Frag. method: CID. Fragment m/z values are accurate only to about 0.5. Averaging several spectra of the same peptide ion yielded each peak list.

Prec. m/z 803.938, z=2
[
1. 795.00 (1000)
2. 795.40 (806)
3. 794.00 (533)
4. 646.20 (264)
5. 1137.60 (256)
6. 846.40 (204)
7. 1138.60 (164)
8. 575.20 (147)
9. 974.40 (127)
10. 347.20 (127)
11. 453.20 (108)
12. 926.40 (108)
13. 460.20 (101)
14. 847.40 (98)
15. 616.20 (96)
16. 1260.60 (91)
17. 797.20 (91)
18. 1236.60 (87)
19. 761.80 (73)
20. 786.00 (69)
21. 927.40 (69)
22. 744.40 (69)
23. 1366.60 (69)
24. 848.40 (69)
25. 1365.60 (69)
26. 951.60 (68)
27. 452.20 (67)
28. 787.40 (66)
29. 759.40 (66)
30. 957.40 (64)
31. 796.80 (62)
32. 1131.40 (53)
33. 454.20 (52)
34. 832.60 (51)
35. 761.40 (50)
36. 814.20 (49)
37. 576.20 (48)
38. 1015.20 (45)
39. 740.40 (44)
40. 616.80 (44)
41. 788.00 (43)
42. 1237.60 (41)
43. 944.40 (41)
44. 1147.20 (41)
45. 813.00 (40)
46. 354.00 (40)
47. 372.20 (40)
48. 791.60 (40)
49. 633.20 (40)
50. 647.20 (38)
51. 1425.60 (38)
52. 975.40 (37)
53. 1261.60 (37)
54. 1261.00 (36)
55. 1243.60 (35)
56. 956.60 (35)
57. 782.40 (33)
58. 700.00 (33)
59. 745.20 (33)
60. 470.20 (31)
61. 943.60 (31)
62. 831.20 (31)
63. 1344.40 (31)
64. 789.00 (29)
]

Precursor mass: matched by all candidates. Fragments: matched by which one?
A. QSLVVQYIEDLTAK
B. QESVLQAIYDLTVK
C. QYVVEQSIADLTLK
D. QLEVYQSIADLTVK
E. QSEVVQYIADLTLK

D, that is, QLEVYQSIADLTVK. Matching the b and y ions to the spectrum gives 2 for A, 6 for B, 1 for C, 17 for D and 1 for E.

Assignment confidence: very strong
Matched peaks: 347.20 -> y_3, 354.00 -> b_3-NH3, 452.20 -> b_4-H2O, 453.20 -> b_4-NH3, 460.20 -> y_4, 470.20 -> b_4, 575.20 -> y_5, 576.20 -> y_5 M+1, 616.20 -> b_5-NH3, 633.20 -> b_5, 646.20 -> y_6, 647.20 -> y_6 M+1, 744.40 -> b_6-NH3, 759.40 -> y_7, 761.40 -> b_6, 795.00 -> prec-H2O(2+), 831.20 -> b_7-NH3, 846.40 -> y_8, 847.40 -> y_8 M+1, 944.40 -> b_8-NH3, 956.60 -> y_9-H2O, 957.40 -> y_9-NH3, 974.40 -> y_9, 975.40 -> y_9 M+1, 1137.60 -> y_10, 1138.60 -> y_10 M+1, 1236.60 -> y_11, 1237.60 -> y_11 M+1, 1243.60 -> b_11-NH3, 1260.60 -> b_11, 1365.60 -> y_12, 1366.60 -> y_12 M+1